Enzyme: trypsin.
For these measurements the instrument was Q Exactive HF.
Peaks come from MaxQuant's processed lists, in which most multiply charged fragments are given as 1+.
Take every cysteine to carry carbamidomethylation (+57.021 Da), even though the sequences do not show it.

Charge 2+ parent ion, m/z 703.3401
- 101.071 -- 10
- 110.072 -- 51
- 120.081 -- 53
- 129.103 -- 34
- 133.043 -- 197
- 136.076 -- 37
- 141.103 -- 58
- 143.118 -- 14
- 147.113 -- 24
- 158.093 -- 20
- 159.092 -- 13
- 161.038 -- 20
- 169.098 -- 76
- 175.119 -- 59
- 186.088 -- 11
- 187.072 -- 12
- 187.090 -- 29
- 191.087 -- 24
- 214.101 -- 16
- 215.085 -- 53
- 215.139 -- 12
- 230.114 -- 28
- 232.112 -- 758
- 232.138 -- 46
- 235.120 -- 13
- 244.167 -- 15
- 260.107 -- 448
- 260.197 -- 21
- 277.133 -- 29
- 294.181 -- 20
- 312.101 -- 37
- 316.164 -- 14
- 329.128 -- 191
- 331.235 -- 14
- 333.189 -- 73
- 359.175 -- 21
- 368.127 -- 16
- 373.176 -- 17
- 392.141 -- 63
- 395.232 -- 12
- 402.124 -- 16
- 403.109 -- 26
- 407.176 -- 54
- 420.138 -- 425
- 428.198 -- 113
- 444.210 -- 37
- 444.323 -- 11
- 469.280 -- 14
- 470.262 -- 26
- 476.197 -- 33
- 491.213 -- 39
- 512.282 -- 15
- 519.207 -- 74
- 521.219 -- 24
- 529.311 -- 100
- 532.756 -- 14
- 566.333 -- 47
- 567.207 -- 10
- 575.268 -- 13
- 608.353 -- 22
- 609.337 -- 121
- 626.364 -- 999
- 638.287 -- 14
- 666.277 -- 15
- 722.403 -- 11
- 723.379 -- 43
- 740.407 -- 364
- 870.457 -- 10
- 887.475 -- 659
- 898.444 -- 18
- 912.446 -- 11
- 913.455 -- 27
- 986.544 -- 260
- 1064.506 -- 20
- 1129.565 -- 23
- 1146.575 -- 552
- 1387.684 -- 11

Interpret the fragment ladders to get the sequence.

Neutral mass 1404.666 Da (precursor m/z 703.3401, 2+).

With water plus a proton (19.018) as the starting point, the y ladder from the C-terminus reads:
y1 175.119: +156.101 = R
y2 232.138: +57.019 = G
y3 333.189: +101.051 = T
y5 529.311: +196.122 = a gap that fits P + V (order open)
y6 626.364: +97.053 = P
y7 740.407: +114.043 = N
y8 887.475: +147.068 = F
y9 986.544: +99.069 = V
y10 1146.575: +160.031 = C(+57.02)
From the last y ion to the intact peptide (MH+): 259.10 = a gap that fits C(+57.02) + V, or M + Q (order open)

b-ion ladder, read starting at the N-terminus, from a single proton (1.007):
b2 260.107: +259.100 = a gap that fits C(+57.02) + V, or M + Q (order open)
b3 420.138: +160.031 = C(+57.02)
b4 519.207: +99.069 = V
b5 666.277: +147.070 = F

The steps fix [gap 259.100]CVFNP[gap 196.122]TGR, where a mass stands for residues that they leave open.

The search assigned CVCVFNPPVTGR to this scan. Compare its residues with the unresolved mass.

The gap of 259.100 is C[+57.0215]V, calculated 259.099.
The gap of 196.122 is PV, calculated 196.121.
Peptide mass: 1404.664 Da (calculated).

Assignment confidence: 99%
Ion assignments:
ion	m/z
Imm-F	120.08
a1	133.04
y1-NH3	158.09
y1	175.12
a2	232.11
y2	232.14
b2	260.11
int PPV	294.18
y3-NH3	316.16
y3	333.19
int VCV	359.18
a3	392.14
int PPVT	395.23
b3-H2O	402.12
int CVF	407.18
b3	420.14
a4	491.21
y5-NH3	512.28
b4	519.21
int CVFN	521.22
y5	529.31
y6-H2O	608.35
y6-NH3	609.34
y6	626.36
b5	666.28
y7-H2O	722.40
y7-NH3	723.38
y7	740.41
y8-NH3	870.46
y8	887.48
y9	986.54
y10	1146.58